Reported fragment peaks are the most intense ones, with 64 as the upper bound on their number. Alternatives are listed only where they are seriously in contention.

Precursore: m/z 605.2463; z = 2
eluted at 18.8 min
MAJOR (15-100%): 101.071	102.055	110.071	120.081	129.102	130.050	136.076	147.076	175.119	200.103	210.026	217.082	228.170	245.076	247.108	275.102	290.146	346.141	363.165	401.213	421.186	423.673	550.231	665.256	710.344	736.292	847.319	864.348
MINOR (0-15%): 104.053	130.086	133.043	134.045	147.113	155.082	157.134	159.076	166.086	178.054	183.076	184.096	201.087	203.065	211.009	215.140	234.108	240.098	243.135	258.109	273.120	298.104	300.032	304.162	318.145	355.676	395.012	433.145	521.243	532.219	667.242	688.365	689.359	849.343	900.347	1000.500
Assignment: [Gln->pyro-Glu]-QYAQADEMDR
Probability correct: 99%
Runners-up: none close
Calculated monoisotopic mass: 1208.4768 Da
From protein: Nesprin-1 (SYNE1, Q8NF91)
Protein's organism: Homo sapiens
Order not fixed by the main ion series: Q1-Y2
Fragment annotation: y6 = 736.292, y1 = 175.119, int. AQ = 200.103, immonium Y = 136.076, y5 = 665.256, y4 = 550.231, immonium Q = 101.071, immonium E = 102.055, a2 = 247.108, y7-NH3 = 847.319, y3 = 421.186, b3 = 346.141, int. YAQ = 363.165, y7-H2O 2+ = 423.673, y2 = 290.146, int. DE = 245.076, b2 = 275.102, y7 = 864.348, int. DE-CO = 217.082, a3 = 318.145, y4-H2O = 532.219, y2-NH3 = 273.120, immonium M = 104.053

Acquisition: The specimen is from Homo sapiens. Conditions of this sample: run type: fraction series; material: post-mortem brain tissue; clinical group: dementia; fraction: ERLIC fraction 19. Enzyme used for proteolysis: trypsin. Fragmentation used: HCD.